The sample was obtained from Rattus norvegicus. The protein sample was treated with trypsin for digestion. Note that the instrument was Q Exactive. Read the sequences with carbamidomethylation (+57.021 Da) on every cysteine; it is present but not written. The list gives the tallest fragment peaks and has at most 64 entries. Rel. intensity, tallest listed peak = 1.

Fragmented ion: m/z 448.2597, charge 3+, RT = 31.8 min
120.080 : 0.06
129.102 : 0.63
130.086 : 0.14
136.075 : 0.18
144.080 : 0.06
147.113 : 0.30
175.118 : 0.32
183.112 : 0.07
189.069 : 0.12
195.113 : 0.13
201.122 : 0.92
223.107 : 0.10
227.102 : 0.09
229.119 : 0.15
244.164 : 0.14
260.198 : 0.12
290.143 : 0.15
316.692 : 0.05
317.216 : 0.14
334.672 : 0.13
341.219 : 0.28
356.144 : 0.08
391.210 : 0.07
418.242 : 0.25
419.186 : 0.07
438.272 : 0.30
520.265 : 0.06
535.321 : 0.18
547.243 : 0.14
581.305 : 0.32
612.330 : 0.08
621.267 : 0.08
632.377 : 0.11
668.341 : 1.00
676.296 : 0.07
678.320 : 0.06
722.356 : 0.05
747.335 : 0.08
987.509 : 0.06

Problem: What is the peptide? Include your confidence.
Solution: VKKPEEPPPPPK
Confidence: 0.99
Not ruled out: n/a

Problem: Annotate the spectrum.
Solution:
y1: 147.11
y2: 244.16
y3: 341.22
y4: 438.27
y5: 535.32
y6: 632.38
y6(2+): 316.69
y9: 987.51
y1-18: 129.10
y1-17: 130.09
int PEE: 356.14

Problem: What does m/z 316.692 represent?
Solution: Peak at m/z 316.692, assigned y6(2+): the last 6 residues (PPPPPK), charge 2+.

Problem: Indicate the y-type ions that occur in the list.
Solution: y1, y2, y3, y4, y5, y6 and y9.

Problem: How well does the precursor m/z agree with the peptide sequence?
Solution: The theoretical value, m/z 448.2625, yields a relative error of -6.2 ppm.